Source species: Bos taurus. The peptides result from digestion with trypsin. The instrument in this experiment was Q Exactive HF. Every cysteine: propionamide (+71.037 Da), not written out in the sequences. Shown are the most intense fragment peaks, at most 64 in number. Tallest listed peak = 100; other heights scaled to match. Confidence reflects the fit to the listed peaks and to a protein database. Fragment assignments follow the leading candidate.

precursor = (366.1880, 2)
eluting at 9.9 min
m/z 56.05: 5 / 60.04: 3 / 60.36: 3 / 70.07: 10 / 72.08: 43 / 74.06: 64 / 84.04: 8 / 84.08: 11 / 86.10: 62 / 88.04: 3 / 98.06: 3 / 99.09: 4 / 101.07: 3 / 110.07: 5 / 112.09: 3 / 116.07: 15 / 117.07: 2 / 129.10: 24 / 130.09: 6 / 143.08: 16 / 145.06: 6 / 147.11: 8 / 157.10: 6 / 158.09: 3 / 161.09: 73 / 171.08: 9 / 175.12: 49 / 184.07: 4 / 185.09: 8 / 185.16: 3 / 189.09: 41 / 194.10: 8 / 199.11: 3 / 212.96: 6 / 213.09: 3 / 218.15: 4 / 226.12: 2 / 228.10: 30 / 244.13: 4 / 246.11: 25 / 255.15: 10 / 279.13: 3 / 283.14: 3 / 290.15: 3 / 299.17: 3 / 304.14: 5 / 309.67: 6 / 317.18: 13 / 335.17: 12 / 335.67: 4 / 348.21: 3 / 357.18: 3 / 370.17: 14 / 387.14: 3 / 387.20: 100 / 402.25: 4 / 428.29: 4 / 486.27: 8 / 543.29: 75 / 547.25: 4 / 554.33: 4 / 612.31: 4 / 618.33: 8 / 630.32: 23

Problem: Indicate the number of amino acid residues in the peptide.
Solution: 7 amino acid residues.

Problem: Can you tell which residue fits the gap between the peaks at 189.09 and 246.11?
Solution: Gap 57.02: glycine (G), residue mass 57.02.

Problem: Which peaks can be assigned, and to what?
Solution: 175.12 -> y1 | 290.15 -> y2 | 387.20 -> y3 | 486.27 -> y4 | 543.29 -> y5 | 189.09 -> b2 | 246.11 -> b3 | 158.09 -> y1-NH3 | 370.17 -> y3-NH3 | 171.08 -> b2-H2O | 228.10 -> b3-H2O | 60.04 -> a1 | 161.09 -> a2 | 357.18 -> precursor-H2O++ | 129.10 -> internal GV-CO | 157.10 -> internal GV | 185.09 -> internal PD-CO | 213.09 -> internal PD | 70.07 -> P immonium | 72.08 -> V immonium | 74.06 -> T immonium | 88.04 -> D immonium | 112.09 -> R-NH3 immonium

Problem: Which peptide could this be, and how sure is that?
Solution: STGVPDR
Confidence in the match: fairly high, 95%

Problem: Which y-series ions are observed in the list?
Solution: y1, y2, y3, y4 and y5.

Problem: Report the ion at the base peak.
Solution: At m/z 387.20: y3, corresponding to the last 3 residues (PDR), charge 1+.

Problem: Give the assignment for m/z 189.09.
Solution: The annotation at m/z 189.09 is b2, which stands for the first 2 residues (ST), charge 1+.

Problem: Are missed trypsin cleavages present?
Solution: No missed sites.